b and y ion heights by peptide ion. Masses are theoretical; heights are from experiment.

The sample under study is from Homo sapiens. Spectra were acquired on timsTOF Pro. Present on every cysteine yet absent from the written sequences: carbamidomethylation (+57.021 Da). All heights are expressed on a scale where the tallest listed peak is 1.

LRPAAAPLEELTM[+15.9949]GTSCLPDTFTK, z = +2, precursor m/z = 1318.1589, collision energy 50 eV
270.19=0.569 b2
580.36=1.000 b6
708.36=0.451 y6
981.47=0.490 y8
1226.57=0.510 y11
1409.75=0.196 b13

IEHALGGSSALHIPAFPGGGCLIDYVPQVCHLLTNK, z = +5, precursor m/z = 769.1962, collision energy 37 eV
261.16=0.507 y2
362.20=0.642 y3
380.19=0.912 b3
451.23=0.500 b4
475.29=0.068 y4
492.77=0.378 y8²⁺
556.80=0.500 y9²⁺
564.31=0.263 b5
587.30=0.912 b12²⁺
588.37=0.169 y5
605.32=0.804 y10²⁺
621.34=0.324 b6
643.85=1.000 b13²⁺
654.86=0.439 y11²⁺
678.36=0.473 b7
692.37=0.311 b14²⁺
725.43=0.243 y6
727.89=0.588 b15²⁺
736.39=0.304 y12²⁺
765.39=0.162 b8
793.90=0.385 y13²⁺
801.43=0.439 b16²⁺
850.45=0.628 y14²⁺
878.46=0.155 b18²⁺
885.46=0.453 y7
906.97=0.189 b19²⁺
906.99=0.574 y15²⁺
923.46=0.216 b10
935.48=0.439 b20²⁺
984.53=0.169 y8
1015.50=0.567 b21²⁺
1015.51=0.459 y17²⁺
1036.54=0.155 b11
1044.02=0.358 y18²⁺
1072.04=0.270 b22²⁺
1072.54=0.385 y19²⁺
1112.59=0.250 y9
1121.06=0.662 y20²⁺
1209.64=0.230 y10
1286.69=0.446 b13
1383.74=0.101 b14

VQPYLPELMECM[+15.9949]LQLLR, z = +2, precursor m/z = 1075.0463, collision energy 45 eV
228.13=0.564 b2
325.19=0.532 b3
401.29=0.755 y3
488.25=0.266 b4
529.35=0.511 y4
601.33=1.000 b5
642.43=0.617 y5
789.47=0.585 y6
827.43=0.117 b7
949.50=0.266 y7
1209.58=0.362 y9
1548.76=0.585 y12

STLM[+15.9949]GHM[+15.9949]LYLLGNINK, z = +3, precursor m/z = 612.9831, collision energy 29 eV
261.16=0.376 y2
302.17=0.505 b3
374.24=0.644 y3
488.28=0.416 y4
506.23=0.267 b5
533.74=0.594 b9²⁺
545.30=1.000 y5
590.28=0.544 b10²⁺
643.29=0.446 b6
658.39=0.960 y6
732.35=0.129 b13²⁺
768.39=0.970 y13²⁺
771.47=0.723 y7
790.32=0.584 b7
824.93=0.555 y14²⁺
903.41=0.505 b8
934.54=0.535 y8
1066.47=0.119 b9
1179.55=0.376 b10

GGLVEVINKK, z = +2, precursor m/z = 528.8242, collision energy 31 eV
228.13=0.322 b3
275.21=0.139 y2
327.20=0.094 b4
389.25=0.480 y3
456.25=0.228 b5
502.33=0.563 y4
555.31=0.102 b6
601.40=0.796 y5
730.45=1.000 y6
829.51=0.265 y7

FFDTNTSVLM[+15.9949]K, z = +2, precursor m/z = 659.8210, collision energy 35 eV
294.15=0.607 y2
295.14=0.472 b2
407.23=0.354 y3
410.17=1.000 b3
506.30=0.652 y4
511.22=0.405 b4
593.33=0.775 y5
625.26=0.185 b5
694.38=0.798 y6
726.31=0.253 b6
808.42=0.444 y7
909.47=0.320 y8
912.41=0.096 b8
1024.50=0.792 y9
1025.49=0.466 b9
1171.57=0.253 y10

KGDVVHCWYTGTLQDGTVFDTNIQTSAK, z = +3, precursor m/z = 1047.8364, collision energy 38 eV
406.23=0.956 y4
534.29=0.574 y5
612.32=0.912 y11²⁺
636.35=0.632 b6
702.82=0.838 b12²⁺
796.38=0.706 b7
823.39=1.000 b14²⁺
869.44=0.177 y16²⁺
880.91=0.882 b15²⁺
1009.48=0.368 b18²⁺
1083.01=0.632 b19²⁺
1124.56=0.691 y10
1223.63=0.544 y11
1253.58=0.824 y22²⁺

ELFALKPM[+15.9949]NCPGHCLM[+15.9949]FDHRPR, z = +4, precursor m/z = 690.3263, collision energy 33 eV
243.13=0.604 b2
272.17=0.475 y2
283.17=0.822 y4²⁺
390.20=0.960 b3
428.27=0.406 y3
461.24=0.683 b4
487.73=0.307 y7²⁺
544.28=0.109 y8²⁺
565.33=0.832 y4
574.32=0.456 b5
624.29=1.000 y9²⁺
680.36=0.594 y5
692.82=0.574 y10²⁺
721.33=0.238 y11²⁺
769.86=1.000 y12²⁺
827.43=0.555 y6
836.38=0.544 b14²⁺
906.90=0.544 y14²⁺
980.41=0.456 y15²⁺
1028.94=0.624 y16²⁺
1097.48=0.465 b18²⁺
1671.74=0.109 b14